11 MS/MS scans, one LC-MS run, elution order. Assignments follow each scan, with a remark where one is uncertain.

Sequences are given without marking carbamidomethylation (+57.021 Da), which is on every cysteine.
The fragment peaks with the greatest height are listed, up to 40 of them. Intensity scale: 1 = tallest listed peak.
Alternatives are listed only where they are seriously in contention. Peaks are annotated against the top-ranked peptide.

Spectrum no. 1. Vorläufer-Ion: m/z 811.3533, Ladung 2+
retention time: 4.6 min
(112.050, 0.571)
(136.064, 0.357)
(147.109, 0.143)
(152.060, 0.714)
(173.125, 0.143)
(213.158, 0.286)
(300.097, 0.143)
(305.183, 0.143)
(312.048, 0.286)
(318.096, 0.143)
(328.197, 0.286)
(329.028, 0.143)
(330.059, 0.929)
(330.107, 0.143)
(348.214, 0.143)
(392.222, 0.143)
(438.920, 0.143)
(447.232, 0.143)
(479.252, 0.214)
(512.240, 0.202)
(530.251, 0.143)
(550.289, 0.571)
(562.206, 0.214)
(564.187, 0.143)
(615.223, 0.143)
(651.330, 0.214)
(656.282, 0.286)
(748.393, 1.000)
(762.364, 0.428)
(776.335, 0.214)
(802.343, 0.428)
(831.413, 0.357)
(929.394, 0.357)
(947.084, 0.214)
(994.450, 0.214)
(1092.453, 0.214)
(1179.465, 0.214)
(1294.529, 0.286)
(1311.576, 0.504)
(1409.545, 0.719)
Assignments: 305.183 -> y3, 392.222 -> y4, 479.252 -> y5, 550.289 -> y6, 651.330 -> y7, 748.393 -> y8, 929.394 -> y9, 1092.453 -> y10, 1294.529 -> y12, 1409.545 -> y13, 213.158 -> b2, 530.251 -> b5, 831.413 -> y9-H3PO4, 1311.576 -> y13-H3PO4, 656.282 -> y13-H3PO4²⁺, 512.240 -> b5-H2O, 776.335 -> b7-H3PO4, 762.364 -> p-H3PO4²⁺, 802.343 -> p-H2O²⁺, 318.096 -> internal-DDS
Candidate sequences:
1. LVDDSYT[+79.9663]PTASSSAK - 99%

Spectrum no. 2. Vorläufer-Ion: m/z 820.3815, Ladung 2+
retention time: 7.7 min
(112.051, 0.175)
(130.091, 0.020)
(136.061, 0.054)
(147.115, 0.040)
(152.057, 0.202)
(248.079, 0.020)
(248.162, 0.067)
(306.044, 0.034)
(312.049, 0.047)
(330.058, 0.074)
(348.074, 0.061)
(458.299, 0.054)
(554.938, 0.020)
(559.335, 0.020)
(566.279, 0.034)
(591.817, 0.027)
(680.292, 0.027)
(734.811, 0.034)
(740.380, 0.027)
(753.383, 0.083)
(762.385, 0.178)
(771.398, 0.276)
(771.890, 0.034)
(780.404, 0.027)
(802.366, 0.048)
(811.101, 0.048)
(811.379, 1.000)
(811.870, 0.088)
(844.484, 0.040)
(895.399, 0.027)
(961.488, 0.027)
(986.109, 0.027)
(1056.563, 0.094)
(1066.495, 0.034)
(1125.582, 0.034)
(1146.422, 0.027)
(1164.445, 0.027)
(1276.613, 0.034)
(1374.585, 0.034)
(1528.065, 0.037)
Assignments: 147.115 -> y1, 248.162 -> y2, 458.299 -> y4, 559.335 -> y5, 844.484 -> y7, 1056.563 -> y9, 1125.582 -> y10-H3PO4, 1164.445 -> b10-H2O, 1374.585 -> b12-H2O, 771.398 -> p-H3PO4²⁺, 811.379 -> p-H2O²⁺, 811.870 -> p-NH3²⁺
Candidate sequences:
1. ESVTS[+79.9663]PDRETPLTK - 60%
2. ESVT[+79.9663]SPDRETPLTK - 20%
3. ES[+79.9663]VTSPDRETPLTK - 15%
The fragments leave the site open.

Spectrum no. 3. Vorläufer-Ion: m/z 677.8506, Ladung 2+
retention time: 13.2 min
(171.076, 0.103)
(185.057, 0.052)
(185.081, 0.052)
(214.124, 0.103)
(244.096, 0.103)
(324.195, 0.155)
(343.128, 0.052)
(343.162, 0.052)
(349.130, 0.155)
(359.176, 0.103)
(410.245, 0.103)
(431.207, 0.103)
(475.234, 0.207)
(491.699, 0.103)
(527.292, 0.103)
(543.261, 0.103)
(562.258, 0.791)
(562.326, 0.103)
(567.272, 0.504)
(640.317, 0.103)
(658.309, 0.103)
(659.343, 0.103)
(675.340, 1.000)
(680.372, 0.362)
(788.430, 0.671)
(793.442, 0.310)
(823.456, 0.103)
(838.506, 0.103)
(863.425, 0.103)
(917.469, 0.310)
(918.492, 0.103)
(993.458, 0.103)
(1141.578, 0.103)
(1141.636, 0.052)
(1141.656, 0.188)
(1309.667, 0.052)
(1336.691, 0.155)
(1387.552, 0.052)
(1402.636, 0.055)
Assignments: 475.234 -> y4, 562.258 -> y5, 675.340 -> y6, 788.430 -> y7, 917.469 -> y8, 324.195 -> b3, 567.272 -> b5, 680.372 -> b6, 793.442 -> b7, 658.309 -> y6-NH3, 343.162 -> internal-VNE
Candidate sequences:
1. [-17.0265]-QLVNEIISGENR - 99%

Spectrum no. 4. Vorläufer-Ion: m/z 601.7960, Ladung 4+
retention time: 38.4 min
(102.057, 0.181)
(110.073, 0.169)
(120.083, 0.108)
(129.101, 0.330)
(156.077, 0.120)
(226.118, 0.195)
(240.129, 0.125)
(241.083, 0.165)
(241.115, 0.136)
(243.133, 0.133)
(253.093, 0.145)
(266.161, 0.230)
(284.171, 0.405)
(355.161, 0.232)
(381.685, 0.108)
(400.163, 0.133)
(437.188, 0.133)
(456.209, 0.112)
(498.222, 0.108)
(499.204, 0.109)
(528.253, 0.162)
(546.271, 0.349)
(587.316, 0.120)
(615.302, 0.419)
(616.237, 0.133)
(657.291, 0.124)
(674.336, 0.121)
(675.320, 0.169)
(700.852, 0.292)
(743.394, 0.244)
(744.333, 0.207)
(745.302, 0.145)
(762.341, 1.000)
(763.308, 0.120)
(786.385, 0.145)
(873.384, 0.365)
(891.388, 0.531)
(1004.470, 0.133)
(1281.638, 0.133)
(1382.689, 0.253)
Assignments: 284.171 -> y2, 546.271 -> y4, 675.320 -> y5, 762.341 -> y6, 891.388 -> y7, 1004.470 -> y8, 615.302 -> b5, 743.394 -> b6, 700.852 -> b12²⁺, 129.101 -> y1-H2O, 266.161 -> y2-H2O, 528.253 -> y4-H2O, 657.291 -> y5-H2O, 744.333 -> y6-H2O, 873.384 -> y7-H2O, 437.188 -> y7-H2O²⁺, 241.115 -> b2-NH3, 498.222 -> b4-H2O, 499.204 -> b4-NH3, 1281.638 -> b11-H2O, 1382.689 -> b12-H2O, 226.118 -> internal-PQ, 243.133 -> internal-LE, 253.093 -> internal-DH, 355.161 -> internal-PQE, 400.163 -> internal-FDH, 456.209 -> internal-PQET, 110.073 -> imm H, 120.083 -> imm F
Candidate sequences:
1. KEEEVKPQETTTLESEFDHK - 90%

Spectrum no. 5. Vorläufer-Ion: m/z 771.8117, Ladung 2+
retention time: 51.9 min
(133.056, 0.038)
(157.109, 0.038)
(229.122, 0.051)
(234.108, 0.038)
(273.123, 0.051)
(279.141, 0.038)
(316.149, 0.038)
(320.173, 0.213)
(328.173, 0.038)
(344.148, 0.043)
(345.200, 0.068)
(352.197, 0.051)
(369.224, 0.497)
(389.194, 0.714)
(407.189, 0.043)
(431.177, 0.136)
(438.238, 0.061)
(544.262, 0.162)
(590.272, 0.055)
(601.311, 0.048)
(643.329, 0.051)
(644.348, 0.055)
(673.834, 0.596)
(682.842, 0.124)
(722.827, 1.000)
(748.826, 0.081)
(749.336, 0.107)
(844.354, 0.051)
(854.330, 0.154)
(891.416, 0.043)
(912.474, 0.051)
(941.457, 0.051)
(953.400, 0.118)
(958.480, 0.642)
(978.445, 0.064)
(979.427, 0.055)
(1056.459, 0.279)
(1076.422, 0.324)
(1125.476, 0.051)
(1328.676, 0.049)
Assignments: 369.224 -> y3, 1056.459 -> y8, 320.173 -> b2, 844.354 -> b6, 157.109 -> y1-H2O, 352.197 -> y3-NH3, 438.238 -> y4-H3PO4, 601.311 -> y5-H3PO4, 958.480 -> y8-H3PO4, 1125.476 -> y9-H3PO4, 389.194 -> b3-H3PO4, 1076.422 -> b8-H3PO4, 722.827 -> p-H3PO4²⁺
Candidate sequences:
1. RYS[+79.9663]PPYYS[+79.9663]PPR - 98%

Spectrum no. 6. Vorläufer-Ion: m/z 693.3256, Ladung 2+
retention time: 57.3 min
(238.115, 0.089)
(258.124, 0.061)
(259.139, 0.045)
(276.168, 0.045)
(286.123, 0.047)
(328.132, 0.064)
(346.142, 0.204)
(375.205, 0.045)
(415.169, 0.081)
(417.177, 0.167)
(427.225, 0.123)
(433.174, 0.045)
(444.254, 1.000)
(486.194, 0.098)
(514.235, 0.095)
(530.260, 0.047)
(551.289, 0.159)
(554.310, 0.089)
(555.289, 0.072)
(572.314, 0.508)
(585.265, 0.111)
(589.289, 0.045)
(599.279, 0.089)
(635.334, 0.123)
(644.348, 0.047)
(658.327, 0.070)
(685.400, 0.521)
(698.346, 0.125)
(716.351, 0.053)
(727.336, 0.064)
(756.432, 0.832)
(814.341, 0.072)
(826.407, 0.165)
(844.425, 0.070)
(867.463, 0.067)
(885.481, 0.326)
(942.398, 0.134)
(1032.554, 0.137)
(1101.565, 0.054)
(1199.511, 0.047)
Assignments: 276.168 -> y2, 444.254 -> y4, 572.314 -> y5, 685.400 -> y6, 756.432 -> y7, 885.481 -> y8, 1032.554 -> y9, 814.341 -> b7, 942.398 -> b8, 259.139 -> y2-NH3, 427.225 -> y4-NH3, 554.310 -> y5-H2O, 555.289 -> y5-NH3, 867.463 -> y8-H2O, 1101.565 -> y10-H3PO4, 551.289 -> y10-H3PO4²⁺, 844.425 -> b8-H3PO4, 644.348 -> p-H3PO4²⁺
Candidate sequences:
1. VSS[+79.9663]FEALQPATR - 90%
2. VS[+79.9663]SFEALQPATR - 5%
The fragments leave the site open.

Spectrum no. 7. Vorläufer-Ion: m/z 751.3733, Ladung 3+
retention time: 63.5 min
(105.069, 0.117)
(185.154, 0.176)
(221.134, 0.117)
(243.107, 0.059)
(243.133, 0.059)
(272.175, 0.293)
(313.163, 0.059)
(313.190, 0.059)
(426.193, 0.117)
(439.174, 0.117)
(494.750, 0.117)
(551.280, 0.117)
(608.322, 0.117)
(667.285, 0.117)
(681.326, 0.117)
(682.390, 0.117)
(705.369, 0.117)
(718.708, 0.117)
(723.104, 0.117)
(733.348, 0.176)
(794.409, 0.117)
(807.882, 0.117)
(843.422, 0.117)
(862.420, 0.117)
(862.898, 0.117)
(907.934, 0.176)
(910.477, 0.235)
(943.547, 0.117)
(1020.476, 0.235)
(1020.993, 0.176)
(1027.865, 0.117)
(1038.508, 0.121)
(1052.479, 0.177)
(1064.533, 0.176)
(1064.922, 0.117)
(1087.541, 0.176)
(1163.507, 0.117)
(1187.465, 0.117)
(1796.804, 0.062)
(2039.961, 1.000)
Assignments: 272.175 -> y2, 439.174 -> y3, 1052.479 -> y9, 807.882 -> y14²⁺, 907.934 -> y16²⁺, 2039.961 -> y18, 1020.476 -> y18²⁺, 1163.507 -> y10-NH3, 794.409 -> y15-H3PO4²⁺, 1796.804 -> y16-H2O, 718.708 -> p-H3PO4³⁺
Candidate sequences:
1. VLPQEAPSLHQVEVGQTS[+79.9663]PR - 90%

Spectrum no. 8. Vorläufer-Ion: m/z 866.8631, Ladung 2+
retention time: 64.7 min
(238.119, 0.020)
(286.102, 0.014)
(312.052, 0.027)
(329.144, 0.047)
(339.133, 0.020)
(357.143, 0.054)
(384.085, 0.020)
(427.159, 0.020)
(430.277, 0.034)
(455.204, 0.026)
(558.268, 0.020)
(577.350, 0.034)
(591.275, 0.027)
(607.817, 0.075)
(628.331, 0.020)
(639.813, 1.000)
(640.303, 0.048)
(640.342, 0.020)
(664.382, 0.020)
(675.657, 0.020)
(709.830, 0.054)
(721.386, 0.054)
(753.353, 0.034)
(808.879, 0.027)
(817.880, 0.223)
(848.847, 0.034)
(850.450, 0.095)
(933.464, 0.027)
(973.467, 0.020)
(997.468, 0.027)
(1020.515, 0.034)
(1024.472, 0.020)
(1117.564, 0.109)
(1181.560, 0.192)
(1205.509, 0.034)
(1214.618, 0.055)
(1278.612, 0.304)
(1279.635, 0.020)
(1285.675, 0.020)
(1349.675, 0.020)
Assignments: 430.277 -> y4, 577.350 -> y5, 664.382 -> y6, 721.386 -> y7, 850.450 -> y8, 997.468 -> y9, 1181.560 -> y11, 591.275 -> y11²⁺, 1278.612 -> y12, 639.813 -> y12²⁺, 1349.675 -> y13, 384.085 -> b3, 1020.515 -> y10-CH4SO, 1117.564 -> y11-CH4SO, 1214.618 -> y12-CH4SO, 607.817 -> y12-CH4SO²⁺, 709.830 -> y14-H3PO4²⁺, 286.102 -> b3-H3PO4, 357.143 -> b4-H3PO4, 817.880 -> p-H3PO4²⁺
Candidate sequences:
1. SES[+79.9663]APPSM[+15.9949]EGSFAALR - 50%
2. S[+79.9663]ESAPPSM[+15.9949]EGSFAALR - 45%
The fragments leave the site open.

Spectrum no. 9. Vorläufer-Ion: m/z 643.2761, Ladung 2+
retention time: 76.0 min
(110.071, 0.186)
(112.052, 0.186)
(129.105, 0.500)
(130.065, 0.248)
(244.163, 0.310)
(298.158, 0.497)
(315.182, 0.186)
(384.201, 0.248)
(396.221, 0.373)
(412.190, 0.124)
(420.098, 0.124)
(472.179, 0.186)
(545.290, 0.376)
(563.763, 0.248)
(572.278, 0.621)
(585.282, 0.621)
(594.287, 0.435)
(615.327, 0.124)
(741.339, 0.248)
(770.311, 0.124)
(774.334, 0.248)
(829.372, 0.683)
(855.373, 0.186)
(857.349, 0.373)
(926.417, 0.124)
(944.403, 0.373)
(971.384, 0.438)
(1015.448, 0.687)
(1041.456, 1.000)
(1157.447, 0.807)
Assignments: 244.163 -> y2, 770.311 -> y6, 971.384 -> y8, 1157.447 -> y9, 315.182 -> b2, 774.334 -> b6, 298.158 -> b2-NH3, 412.190 -> b3-NH3, 944.403 -> b8-H3PO4, 1041.456 -> b9-H3PO4, 594.287 -> p-H3PO4²⁺
Candidate sequences:
1. KWNSEETS[+79.9663]PK - 85%
2. KWNSEET[+79.9663]SPK - 15%
The fragments leave the site open.

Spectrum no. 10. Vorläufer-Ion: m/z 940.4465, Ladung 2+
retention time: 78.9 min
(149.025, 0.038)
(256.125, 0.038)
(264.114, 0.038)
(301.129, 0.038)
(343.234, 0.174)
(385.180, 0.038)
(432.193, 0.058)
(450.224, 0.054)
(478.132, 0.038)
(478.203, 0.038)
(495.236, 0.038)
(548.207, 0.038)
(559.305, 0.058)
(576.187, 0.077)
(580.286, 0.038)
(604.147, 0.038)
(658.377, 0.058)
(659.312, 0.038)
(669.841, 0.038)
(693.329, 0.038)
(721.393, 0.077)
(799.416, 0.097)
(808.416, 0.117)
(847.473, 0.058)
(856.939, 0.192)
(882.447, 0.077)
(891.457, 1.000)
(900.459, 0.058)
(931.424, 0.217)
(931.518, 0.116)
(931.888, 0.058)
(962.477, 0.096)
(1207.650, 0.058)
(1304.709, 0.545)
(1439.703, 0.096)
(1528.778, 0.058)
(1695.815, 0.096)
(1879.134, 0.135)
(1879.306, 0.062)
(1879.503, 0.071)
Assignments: 343.234 -> y3, 559.305 -> y5, 658.377 -> y6, 931.518 -> y9, 1207.650 -> y11, 1304.709 -> y12, 721.393 -> y13²⁺, 1528.778 -> y14, 808.416 -> y15²⁺, 856.939 -> y16²⁺, 576.187 -> b5, 799.416 -> y15-H2O²⁺, 478.203 -> b5-H3PO4, 1439.703 -> b14-H3PO4, 891.457 -> p-H3PO4²⁺, 931.424 -> p-H2O²⁺
Candidate sequences:
1. S[+79.9663]PSSHPYLSVSVTDPVK - 98%

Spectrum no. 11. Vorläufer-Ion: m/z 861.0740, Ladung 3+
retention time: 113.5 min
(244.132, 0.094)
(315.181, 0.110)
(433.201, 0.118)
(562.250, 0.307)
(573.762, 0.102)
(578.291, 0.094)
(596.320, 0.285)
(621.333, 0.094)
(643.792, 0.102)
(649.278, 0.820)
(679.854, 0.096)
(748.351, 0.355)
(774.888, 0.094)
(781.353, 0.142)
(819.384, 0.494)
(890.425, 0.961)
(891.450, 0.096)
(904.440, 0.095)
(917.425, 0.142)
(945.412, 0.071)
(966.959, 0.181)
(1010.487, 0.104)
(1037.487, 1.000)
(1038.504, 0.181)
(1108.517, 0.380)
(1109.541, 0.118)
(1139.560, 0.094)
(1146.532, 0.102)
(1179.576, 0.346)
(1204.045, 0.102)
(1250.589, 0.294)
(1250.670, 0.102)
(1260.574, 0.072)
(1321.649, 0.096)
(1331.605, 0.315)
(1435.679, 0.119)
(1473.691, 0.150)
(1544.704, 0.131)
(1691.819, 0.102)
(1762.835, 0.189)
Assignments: 433.201 -> y3, 562.250 -> y4, 649.278 -> y5, 748.351 -> y6, 819.384 -> y7, 890.425 -> y8, 1037.487 -> y9, 1108.517 -> y10, 1179.576 -> y11, 1250.589 -> y12, 1321.649 -> y13, 1435.679 -> y14, 315.181 -> b3, 904.440 -> b8, 1146.532 -> b10, 573.762 -> b10²⁺, 1260.574 -> b11, 1331.605 -> b12, 1473.691 -> b14, 1544.704 -> b15, 1691.819 -> b16, 1762.835 -> b17, 917.425 -> b18²⁺, 966.959 -> b19²⁺, 1010.487 -> b20²⁺, 1204.045 -> b23²⁺, 596.320 -> b6-H3PO4
Candidate sequences:
1. RSAPTT[+79.9663]PINQNAAAAFAAVSEEER - 70%
2. RSAPT[+79.9663]TPINQNAAAAFAAVSEEER - 25%
3. RS[+79.9663]APTTPINQNAAAAFAAVSEEER - 5%
The fragments leave the site open.

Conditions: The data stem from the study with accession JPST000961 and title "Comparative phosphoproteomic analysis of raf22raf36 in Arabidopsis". The sample under study is from Arabidopsis thaliana. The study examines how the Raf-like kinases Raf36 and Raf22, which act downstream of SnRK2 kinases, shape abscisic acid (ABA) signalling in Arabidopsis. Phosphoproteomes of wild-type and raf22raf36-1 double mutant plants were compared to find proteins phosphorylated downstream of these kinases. The peptides result from digestion with trypsin. The peptides were measured on TripleTOF 5600.